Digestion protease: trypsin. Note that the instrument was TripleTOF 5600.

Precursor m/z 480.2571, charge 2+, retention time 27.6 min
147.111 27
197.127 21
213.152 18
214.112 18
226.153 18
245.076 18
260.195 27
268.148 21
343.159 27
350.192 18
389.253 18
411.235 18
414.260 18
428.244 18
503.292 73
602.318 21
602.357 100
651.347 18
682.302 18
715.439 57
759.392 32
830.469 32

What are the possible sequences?
EDLVNEIK - firm, 99%

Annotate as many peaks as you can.
147.111: y1; 245.076: b2; 260.195: y2; 503.292: y4; 602.357: y5; 682.302: b6-H2O; 715.439: y6; 830.469: y7

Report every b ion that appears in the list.
b2.

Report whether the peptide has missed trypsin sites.
None present.